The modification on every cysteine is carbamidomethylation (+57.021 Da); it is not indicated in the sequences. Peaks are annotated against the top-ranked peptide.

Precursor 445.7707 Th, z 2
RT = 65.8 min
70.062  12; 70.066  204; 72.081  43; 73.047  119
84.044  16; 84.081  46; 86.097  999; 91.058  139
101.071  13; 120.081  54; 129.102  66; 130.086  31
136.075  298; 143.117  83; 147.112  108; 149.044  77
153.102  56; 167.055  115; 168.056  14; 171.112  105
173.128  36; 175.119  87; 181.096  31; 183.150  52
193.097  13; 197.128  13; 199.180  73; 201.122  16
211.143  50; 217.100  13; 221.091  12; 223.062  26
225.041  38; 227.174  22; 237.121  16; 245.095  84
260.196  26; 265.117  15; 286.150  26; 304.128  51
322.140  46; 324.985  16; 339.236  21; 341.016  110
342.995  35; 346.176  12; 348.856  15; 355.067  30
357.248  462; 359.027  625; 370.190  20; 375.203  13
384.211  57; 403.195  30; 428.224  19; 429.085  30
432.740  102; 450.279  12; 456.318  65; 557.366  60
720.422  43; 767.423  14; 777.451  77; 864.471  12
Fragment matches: 70.066 imm(P), 72.081 imm(V), 84.081 imm(K-NH3), 86.097 imm(L/I), 129.102 y1-H2O, 130.086 y1-NH3, 136.075 imm(Y), 143.117 a2, 147.112 y1, 153.102 b2-H2O, 171.112 b2, 173.128 internal TV-CO, 183.150 internal PI-CO, 193.097 internal GY-CO, 197.128 internal VP, 201.122 internal TV, 211.143 internal PI, 221.091 internal GY, 237.121 internal YT-CO, 260.196 y2, 265.117 internal YT, 304.128 internal GYT-H2O, 322.140 internal GYT, 339.236 y3-H2O, 357.248 y3, 456.318 y4, 557.366 y5, 720.422 y6, 777.451 y7
Best match: LGYTVPIK
Assignment confidence: almost certain, 99%
PTMs: none
Chemical formula: C43H71N9O11
Monoisotopic mass: 889.5273 Da
Matched intensity: 60%
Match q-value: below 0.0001
Source protein: Carboxylesterase (BATR1942_14775, A0ABN3ZEH5)
Location: 102-109
Residues the ladder does not order: none

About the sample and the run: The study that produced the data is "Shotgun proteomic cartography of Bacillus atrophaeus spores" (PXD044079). Origin (species): Bacillus atrophaeus ATCC 9372. The sample: strain: ATCC 9372; material: spores; extract: SDS-PAGE single band, trypsin digest. Enzyme: trypsin. Mass spectrometer used: Q Exactive HF.